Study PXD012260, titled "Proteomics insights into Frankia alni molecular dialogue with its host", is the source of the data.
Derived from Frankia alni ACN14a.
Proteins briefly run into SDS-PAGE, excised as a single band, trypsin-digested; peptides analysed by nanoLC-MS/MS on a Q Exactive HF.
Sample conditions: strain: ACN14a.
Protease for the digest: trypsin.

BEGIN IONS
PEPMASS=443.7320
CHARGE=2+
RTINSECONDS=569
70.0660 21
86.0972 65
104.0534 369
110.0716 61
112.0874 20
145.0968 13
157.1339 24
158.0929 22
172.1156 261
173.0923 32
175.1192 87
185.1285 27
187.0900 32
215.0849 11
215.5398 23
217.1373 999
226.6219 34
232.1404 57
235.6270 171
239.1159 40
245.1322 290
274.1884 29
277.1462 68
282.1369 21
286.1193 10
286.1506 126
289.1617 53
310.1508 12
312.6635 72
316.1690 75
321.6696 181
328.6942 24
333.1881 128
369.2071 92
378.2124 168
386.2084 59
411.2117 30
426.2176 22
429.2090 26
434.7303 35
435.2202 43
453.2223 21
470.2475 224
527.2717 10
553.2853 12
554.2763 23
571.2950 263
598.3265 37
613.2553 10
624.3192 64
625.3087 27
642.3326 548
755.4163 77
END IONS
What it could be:
1. MLATHTGR, 0.99
Modified residues: none; Elemental formula: C36H63N13O11S; Precursor mass error: +0.4 ppm; Bond coverage: 7 of 7; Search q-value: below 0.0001; Protein match: ATP-dependent Clp protease proteolytic subunit (clpP, Q0RPH2); Position in protein: 177-184; Protein's organism: Frankia alni
Peak assignments:
| m/z | ion |
|---|---|
| 217.14 | a2+ |
| 642.33 | y6+ |
| 104.05 | imm(M) |
| 245.13 | b2+ |
| 571.30 | y5+ |
| 470.25 | y4+ |
| 321.67 | y6++ |
| 235.63 | y4++ |
| 378.21 | y7++ |
| 333.19 | y3+ |
| 286.15 | y5++ |
| 369.21 | y7-H2O++ |
| 175.12 | y1+ |
| 755.42 | y7+ |
| 316.17 | b3+ |
| 312.66 | y6-H2O++ |
| 277.15 | y5-H2O++ |
| 86.10 | imm(L/I) |
| 624.32 | y6-H2O+ |
| 110.07 | imm(H) |
| 232.14 | y2+ |
| 435.22 | precursor-NH3++ |
| 239.12 | int(TH) |
| 434.73 | precursor-H2O++ |
| 226.62 | y4-H2O++ |
| 173.09 | int(AT) |
| 625.31 | y6-NH3+ |
| 185.13 | int(LA) |
| 157.13 | int(LA-CO) |
| 554.28 | b5+ |
| 158.09 | y1-NH3+ |
| 453.22 | y4-NH3+ |
| 112.09 | imm(R-NH3) |
| 145.10 | int(AT-CO) |
| 553.29 | y5-H2O+ |
| 310.15 | int(ATH) |